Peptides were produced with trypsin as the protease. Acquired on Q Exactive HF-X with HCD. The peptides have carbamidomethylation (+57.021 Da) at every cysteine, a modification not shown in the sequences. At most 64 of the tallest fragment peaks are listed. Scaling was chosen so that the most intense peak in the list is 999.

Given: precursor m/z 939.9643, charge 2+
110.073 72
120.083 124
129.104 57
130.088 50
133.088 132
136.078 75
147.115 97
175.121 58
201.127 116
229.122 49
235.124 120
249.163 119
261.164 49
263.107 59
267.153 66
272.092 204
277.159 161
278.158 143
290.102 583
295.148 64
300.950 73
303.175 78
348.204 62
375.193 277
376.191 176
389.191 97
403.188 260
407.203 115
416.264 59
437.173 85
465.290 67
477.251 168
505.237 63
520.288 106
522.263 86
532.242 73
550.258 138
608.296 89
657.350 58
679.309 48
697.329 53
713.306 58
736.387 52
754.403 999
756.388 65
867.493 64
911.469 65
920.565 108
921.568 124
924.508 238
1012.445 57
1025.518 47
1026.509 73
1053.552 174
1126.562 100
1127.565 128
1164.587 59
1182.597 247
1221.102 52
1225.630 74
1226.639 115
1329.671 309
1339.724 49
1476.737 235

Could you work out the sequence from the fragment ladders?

The precursor at m/z 939.9643, charge 2+, has a neutral mass of 1877.914 Da.

In the y series, reading runs from the C-terminus and begins at water plus a proton (19.018):
y1 147.115: +128.097 = K
y2 278.158: +131.043 = M
y3 407.203: +129.045 = E
y4 520.288: +113.085 = L/I
y5 657.350: +137.062 = H
y6 754.403: +97.053 = P
y7 867.493: +113.090 = L/I
y8 924.508: +57.015 = G
y9 1053.552: +129.044 = E
y10 1182.597: +129.045 = E
y11 1329.671: +147.074 = F
y12 1476.737: +147.066 = F
Subtracting the last y ion from MH+: 402.18 = a gap that this step does not resolve

b-ion ladder, read starting at the N-terminus, from a single proton (1.007):
b? 290.102: +289.095 = a gap that this step does not resolve
b? 403.188: +113.086 = L/I
b? 550.258: +147.070 = F
b? 697.329: +147.071 = F
b? 1012.445: +315.116 = tentatively E + W, order unknown

These steps get as far as {289.095}LFFEEGLPHLEMK, leaving the gaps open. L is written for L/I.

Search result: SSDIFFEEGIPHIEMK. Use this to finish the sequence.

289.095 = SSD (calculated 289.091)
Peptide mass: 1877.887 Da (calculated).

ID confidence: 0.99
Matched peaks:
imm. H	110.073
imm. F	120.083
y1-H2O	129.104
y1-NH3	130.088
y1	147.115
internal DI-CO	201.127
internal DI	229.122
internal PH	235.124
internal IF	261.164
internal FF-CO	267.153
b3-H2O	272.092
y2	278.158
b3	290.102
internal FF	295.148
a4	375.193
internal DIF	376.191
y3-H2O	389.191
b4	403.188
y3	407.203
internal PHIE	477.251
y4	520.288
a5	522.263
b5-H2O	532.242
b5	550.258
internal PHIEM	608.296
y5	657.350
b6	697.329
y6-H2O	736.387
y6	754.403
y7	867.493
y8	924.508
b9	1012.445
y9	1053.552
y10-H2O	1164.587
y10	1182.597
y11	1329.671
y12	1476.737